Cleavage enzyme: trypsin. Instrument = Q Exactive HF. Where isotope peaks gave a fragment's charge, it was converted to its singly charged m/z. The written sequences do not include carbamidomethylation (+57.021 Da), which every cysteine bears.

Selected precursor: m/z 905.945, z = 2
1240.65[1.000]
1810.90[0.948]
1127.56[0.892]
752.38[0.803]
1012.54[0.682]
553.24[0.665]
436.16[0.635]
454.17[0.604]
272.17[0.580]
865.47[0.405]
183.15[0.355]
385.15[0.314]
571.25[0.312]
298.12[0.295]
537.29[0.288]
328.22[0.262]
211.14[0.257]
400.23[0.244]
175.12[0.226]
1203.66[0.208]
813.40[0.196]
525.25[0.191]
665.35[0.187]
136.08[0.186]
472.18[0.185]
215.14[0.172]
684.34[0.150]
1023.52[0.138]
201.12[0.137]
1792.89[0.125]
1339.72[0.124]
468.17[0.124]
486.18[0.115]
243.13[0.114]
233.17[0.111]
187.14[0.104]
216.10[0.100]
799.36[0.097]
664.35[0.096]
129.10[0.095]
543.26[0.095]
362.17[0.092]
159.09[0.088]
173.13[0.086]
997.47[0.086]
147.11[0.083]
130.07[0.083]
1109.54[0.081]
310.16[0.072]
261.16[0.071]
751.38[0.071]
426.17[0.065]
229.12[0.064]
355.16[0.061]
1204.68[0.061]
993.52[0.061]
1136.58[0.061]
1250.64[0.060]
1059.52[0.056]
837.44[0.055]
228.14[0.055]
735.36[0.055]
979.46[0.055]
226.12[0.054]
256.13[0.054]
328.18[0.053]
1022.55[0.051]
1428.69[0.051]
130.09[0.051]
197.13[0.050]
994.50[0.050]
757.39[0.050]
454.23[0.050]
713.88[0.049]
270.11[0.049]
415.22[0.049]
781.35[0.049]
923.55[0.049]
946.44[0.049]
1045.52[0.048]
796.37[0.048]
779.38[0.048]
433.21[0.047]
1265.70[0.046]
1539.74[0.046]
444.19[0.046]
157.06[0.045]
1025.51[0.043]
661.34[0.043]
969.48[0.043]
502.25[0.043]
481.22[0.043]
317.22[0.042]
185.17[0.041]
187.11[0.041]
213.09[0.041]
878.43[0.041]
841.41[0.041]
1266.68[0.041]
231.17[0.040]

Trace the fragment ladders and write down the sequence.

Precursor m/z = 905.945, charge = 2+, neutral mass = 1809.875 Da.

y ions in order from the C-terminus, measured from water plus a proton (19.018):
y1 175.12: +156.10 = R
y2 272.17: +97.05 = P
y3 400.23: +128.06 = Q
y4 537.29: +137.06 = H
y5 665.35: +128.06 = Q
y6 752.38: +87.03 = S
y7 865.47: +113.09 = L/I
y8 1012.54: +147.07 = F
y9 1127.56: +115.02 = D
y10 1240.65: +113.09 = L/I
y11 1339.72: +99.07 = V
Intact peptide (MH+) less the final y ion: 471.16 = an unread stretch

The b series is read from the N-terminus and starts from a proton (1.007):
b ion 298.12: +297.11 = an unread stretch
b ion 385.15: +87.03 = S
b ion 472.18: +87.03 = S
b ion 571.25: +99.07 = V
b ion 684.34: +113.09 = L/I
b ion 799.36: +115.02 = D
b ion 1059.52: +260.16 = perhaps F + L/I (order unknown)
b ion 1539.74: +480.22 = an unread stretch
From the final b ion to the whole peptide (MH+ minus water): 253.13 = an unread stretch

Combined: (297.11 Da)SSVLDFLSQHQPR. These steps give only the mass of each gap. Mass does not tell L from I, so L stands for either.

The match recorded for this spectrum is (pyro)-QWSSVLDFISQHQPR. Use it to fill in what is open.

Gap 297.11 -> (pyro)-QW (297.111)
The peptide's calculated mass is 1809.880 Da.

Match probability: 99%
Annotation:
mz,ion
1240.65,y10+
1810.90,prec+
1127.56,y9+
752.38,y6+
1012.54,y8+
553.24,b5-H2O+
454.17,b4-H2O+
272.17,y2+
865.47,y7+
385.15,b3+
571.25,b5+
298.12,b2+
537.29,y4+
400.23,y3+
175.12,y1+
665.35,y5+
472.18,b4+
684.34,b6+
201.12,internal IS
1339.72,y11+
233.17,internal FI-CO
216.10,internal SQ
799.36,b7+
543.26,a5+
159.09,imm W
173.13,internal IS-CO
261.16,internal FI
229.12,internal LD
1059.52,b9+
735.36,y6-NH3+
226.12,internal QP
757.39,y13++
713.88,y12++
415.22,internal SVLD
781.35,b7-H2O+
1539.74,b13+
444.19,a4+
481.22,internal SQHQ
187.11,internal SV